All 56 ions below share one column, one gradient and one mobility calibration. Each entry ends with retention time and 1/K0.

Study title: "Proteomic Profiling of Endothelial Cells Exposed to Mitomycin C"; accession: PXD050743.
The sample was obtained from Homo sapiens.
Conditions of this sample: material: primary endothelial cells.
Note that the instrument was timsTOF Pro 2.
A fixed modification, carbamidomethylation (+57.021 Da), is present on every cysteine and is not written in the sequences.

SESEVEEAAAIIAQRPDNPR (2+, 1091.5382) RT 36.6 min; 1/K0 = 1.332
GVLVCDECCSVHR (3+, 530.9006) RT 13.8 min; 1/K0 = 0.811
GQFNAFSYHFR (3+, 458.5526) RT 31.4 min; 1/K0 = 0.753
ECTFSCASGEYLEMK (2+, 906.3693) RT 31.3 min; 1/K0 = 1.097
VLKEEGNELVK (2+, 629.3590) RT 12.2 min; 1/K0 = 0.963
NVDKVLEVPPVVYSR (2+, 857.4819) RT 38.1 min; 1/K0 = 1.097
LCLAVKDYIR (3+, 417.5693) RT 32.4 min; 1/K0 = 0.754
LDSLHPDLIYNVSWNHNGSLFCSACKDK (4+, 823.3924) RT 47.2 min; 1/K0 = 1.053
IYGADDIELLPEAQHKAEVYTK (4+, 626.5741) RT 37.9 min; 1/K0 = 0.907
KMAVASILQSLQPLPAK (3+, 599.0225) RT 53.2 min; 1/K0 = 0.842
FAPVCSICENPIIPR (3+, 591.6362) RT 44.3 min; 1/K0 = 0.917
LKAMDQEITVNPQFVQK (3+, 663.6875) RT 32.7 min; 1/K0 = 0.883
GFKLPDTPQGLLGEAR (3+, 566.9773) RT 45.1 min; 1/K0 = 0.814
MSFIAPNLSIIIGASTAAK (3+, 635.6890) RT 61.0 min; 1/K0 = 0.938
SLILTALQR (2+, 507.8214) RT 38.2 min; 1/K0 = 0.844
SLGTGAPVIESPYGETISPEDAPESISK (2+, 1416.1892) RT 44.2 min; 1/K0 = 1.363
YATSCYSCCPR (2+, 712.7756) RT 9.7 min; 1/K0 = 0.966
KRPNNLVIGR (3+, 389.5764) RT 9.3 min; 1/K0 = 0.741
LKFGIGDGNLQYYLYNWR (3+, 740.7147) RT 56.4 min; 1/K0 = 0.945
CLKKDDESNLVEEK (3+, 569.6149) RT 9.2 min; 1/K0 = 0.865
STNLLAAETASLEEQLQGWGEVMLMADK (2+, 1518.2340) RT 64.1 min; 1/K0 = 1.464
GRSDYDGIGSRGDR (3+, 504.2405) RT 7.3 min; 1/K0 = 0.843
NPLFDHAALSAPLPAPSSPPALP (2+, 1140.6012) RT 56.3 min; 1/K0 = 1.257
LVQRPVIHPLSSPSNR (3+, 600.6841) RT 17.6 min; 1/K0 = 0.940
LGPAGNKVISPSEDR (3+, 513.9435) RT 14.3 min; 1/K0 = 0.798
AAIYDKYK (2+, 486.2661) RT 10.2 min; 1/K0 = 0.857
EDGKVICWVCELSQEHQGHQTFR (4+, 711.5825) RT 37.9 min; 1/K0 = 0.915
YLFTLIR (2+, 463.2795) RT 47.7 min; 1/K0 = 0.832
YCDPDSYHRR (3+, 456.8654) RT 6.5 min; 1/K0 = 0.780
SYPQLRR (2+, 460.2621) RT 9.4 min; 1/K0 = 0.815
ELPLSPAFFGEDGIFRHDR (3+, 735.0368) RT 54.4 min; 1/K0 = 0.941
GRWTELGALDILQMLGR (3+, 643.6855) RT 61.7 min; 1/K0 = 0.930
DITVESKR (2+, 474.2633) RT 7.6 min; 1/K0 = 0.821
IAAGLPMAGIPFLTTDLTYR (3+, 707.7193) RT 62.3 min; 1/K0 = 0.985
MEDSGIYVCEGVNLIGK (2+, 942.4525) RT 43.6 min; 1/K0 = 1.138
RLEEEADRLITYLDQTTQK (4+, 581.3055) RT 47.9 min; 1/K0 = 0.815
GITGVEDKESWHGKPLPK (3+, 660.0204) RT 16.1 min; 1/K0 = 0.953
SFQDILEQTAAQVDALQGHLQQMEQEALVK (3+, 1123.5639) RT 63.6 min; 1/K0 = 1.128
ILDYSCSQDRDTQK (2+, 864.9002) RT 11.2 min; 1/K0 = 1.095
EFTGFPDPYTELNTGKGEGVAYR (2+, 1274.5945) RT 44.2 min; 1/K0 = 1.300
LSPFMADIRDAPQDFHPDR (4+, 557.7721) RT 39.7 min; 1/K0 = 0.865
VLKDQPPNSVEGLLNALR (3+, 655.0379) RT 52.4 min; 1/K0 = 0.815
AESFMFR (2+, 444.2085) RT 25.8 min; 1/K0 = 0.776
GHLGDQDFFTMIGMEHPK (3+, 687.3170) RT 46.7 min; 1/K0 = 0.946
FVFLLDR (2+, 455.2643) RT 47.1 min; 1/K0 = 0.808
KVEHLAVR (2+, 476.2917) RT 7.0 min; 1/K0 = 0.825
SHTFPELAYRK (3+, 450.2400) RT 16.9 min; 1/K0 = 0.767
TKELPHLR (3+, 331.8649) RT 9.5 min; 1/K0 = 0.703
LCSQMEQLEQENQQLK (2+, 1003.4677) RT 25.5 min; 1/K0 = 1.137
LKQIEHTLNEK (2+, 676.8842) RT 8.9 min; 1/K0 = 0.998
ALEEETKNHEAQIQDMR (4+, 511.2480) RT 13.6 min; 1/K0 = 0.840
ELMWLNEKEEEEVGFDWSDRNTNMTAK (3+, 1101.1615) RT 48.9 min; 1/K0 = 1.238
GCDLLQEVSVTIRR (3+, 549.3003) RT 44.4 min; 1/K0 = 0.818
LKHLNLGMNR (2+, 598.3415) RT 13.5 min; 1/K0 = 0.927
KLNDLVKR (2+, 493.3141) RT 9.2 min; 1/K0 = 0.853
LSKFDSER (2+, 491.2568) RT 7.4 min; 1/K0 = 0.847